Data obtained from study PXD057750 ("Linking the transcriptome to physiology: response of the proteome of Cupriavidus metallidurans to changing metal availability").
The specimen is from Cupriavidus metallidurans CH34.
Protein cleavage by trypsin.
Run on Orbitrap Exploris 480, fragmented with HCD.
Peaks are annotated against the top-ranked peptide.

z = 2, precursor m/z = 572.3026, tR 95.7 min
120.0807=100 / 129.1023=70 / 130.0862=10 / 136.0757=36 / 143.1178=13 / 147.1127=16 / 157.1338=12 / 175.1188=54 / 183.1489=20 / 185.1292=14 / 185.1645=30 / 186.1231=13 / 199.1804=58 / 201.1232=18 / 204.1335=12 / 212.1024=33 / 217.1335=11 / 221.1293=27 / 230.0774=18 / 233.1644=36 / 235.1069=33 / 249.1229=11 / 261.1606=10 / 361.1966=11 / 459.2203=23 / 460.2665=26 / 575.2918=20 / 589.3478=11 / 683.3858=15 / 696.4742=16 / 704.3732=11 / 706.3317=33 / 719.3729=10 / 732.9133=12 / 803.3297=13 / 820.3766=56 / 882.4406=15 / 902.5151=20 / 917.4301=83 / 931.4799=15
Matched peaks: 175.12 y(1) | 361.20 y(2) | 460.27 y(3) | 575.29 y(4) | 706.33 y(5) | 820.38 y(6) | 917.43 y(7) | 459.22 y(7)²⁺ | 199.18 a(2)
Possible sequences:
  LIPNMDVWR: 0.99
Modified residues: none | Formula: C52H82N14O13S | Calculated mass: 1142.5906 Da | Mass error: -0.0 ppm | Backbone bonds with an ion: 7 of 8 | Protein's organism: Cupriavidus metallidurans | Measured neutral mass: 1142.591 Da